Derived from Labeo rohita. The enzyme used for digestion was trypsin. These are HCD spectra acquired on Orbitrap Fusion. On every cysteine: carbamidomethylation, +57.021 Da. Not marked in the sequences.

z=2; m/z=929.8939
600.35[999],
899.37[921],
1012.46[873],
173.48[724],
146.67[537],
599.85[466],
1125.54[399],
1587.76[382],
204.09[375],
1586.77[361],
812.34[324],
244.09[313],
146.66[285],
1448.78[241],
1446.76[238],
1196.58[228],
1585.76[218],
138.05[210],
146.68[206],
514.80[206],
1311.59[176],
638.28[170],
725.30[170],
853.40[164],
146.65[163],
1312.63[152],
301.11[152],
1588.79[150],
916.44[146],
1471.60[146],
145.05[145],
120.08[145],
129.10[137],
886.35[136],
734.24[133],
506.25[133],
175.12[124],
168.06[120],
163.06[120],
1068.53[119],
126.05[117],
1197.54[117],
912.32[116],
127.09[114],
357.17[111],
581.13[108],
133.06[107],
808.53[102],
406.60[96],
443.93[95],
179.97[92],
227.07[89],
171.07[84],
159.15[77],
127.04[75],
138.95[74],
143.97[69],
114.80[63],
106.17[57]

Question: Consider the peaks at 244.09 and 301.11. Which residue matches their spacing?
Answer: The peaks are 57.02 apart, matching glycine (G) with residue mass 57.02.

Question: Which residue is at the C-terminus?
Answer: Lysine, i.e. K.

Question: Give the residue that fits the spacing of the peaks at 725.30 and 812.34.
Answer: With a residue mass of 87.03, serine (S) matches the gap of 87.04.

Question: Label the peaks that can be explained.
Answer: 129.10 (y1-H2O), 227.07 (b2-NH3), 244.09 (b2), 301.11 (b3), 638.28 (y5), 725.30 (y6), 734.24 (b7), 812.34 (y7), 899.37 (y8), 1012.46 (y9), 1125.54 (y10), 1196.58 (y11), 1311.59 (y12)

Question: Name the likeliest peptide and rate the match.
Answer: DQGSCDALLSSSTCETK (very high)

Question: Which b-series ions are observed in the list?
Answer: b2, b3 and b7.